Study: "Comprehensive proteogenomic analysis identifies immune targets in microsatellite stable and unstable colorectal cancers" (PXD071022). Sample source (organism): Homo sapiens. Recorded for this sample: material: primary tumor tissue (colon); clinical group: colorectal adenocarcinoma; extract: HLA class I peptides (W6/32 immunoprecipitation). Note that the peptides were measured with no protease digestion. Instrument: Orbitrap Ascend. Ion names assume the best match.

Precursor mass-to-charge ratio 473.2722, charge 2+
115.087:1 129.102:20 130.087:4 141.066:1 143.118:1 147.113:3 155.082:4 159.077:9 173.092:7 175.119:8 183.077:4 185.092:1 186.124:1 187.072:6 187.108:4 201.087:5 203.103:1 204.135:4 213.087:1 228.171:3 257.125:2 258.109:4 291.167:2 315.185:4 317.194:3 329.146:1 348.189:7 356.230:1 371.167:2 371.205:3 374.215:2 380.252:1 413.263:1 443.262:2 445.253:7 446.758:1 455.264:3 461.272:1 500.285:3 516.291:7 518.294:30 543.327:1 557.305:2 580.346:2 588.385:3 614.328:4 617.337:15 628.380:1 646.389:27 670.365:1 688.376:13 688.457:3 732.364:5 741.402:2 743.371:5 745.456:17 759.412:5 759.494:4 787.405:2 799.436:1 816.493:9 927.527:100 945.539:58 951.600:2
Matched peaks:
y(1) +K 147.113
y(2) +G 204.135
y(3) +S 291.167
y(4) +G 348.189
y(5) +I 461.272
y(6) +G 518.294
y(7) +K 646.389
y(8) +V 745.456
y(9) +A 816.493
b(2) +EA 201.087
b(9) 799.436
y(1)-18 129.102
y(1)-17 130.087
y(2)-18 186.124
y(2)-17 187.108
y(5)-18 443.262
y(6)-18 500.285
y(7)-18 628.380
y(7)-17^2 315.185
b(2)-18 183.077
b(6)-18 580.346
a(2) 173.092
parent 945.539
int AVKG 356.230
Putative IDs: {"EAVKGIGSGK": 0.99}
Modifications: none
Calculated mass: 944.5291 Da
Bond coverage: 9 of 9
Organism: Homo sapiens
Order not fixed by the main ion series: none
Probable co-eluting peptide: DAAATAAAQR, charge 2, m/z 473.24; its peaks: y(1) 175.119, b(2) 187.072, b(3) 258.109, b(4) 329.146, y(3) 374.215, y(4) 445.253, y(5) 516.291, y(6) 617.337, y(7) 688.376, y(8) 759.412